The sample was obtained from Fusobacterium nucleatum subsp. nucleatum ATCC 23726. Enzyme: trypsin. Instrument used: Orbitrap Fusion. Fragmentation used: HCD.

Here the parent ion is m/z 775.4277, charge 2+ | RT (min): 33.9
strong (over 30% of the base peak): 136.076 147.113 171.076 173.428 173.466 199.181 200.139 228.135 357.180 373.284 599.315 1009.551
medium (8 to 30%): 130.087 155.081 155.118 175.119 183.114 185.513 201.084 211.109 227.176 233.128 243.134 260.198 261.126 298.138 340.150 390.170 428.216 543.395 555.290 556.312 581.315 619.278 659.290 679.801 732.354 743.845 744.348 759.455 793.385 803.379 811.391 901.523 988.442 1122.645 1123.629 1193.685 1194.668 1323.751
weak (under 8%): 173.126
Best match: NLEALSYSEGILLK, probability 99%
Modified residues: none; Chemical formula: C70H116N16O23; Monoisotopic mass: 1548.8399 Da; Explained intensity: 39%; Organism: Fusobacterium nucleatum; Neutral mass: 1548.841 Da; Order taken from the database: N1-L2, S6-Y7, S8-E9, G10-I11
Ions assigned:
  147.113 y1+
  260.198 y2+
  373.284 y3+
  543.395 y5+
  759.455 y7+
  1009.551 y9+
  1122.645 y10+
  1193.685 y11+
  228.135 b2+
  357.180 b3+
  428.216 b4+
  130.087 y1-NH3+
  211.109 b2-NH3+
  340.150 b3-NH3+
  200.139 a2+
  136.076 immonium Y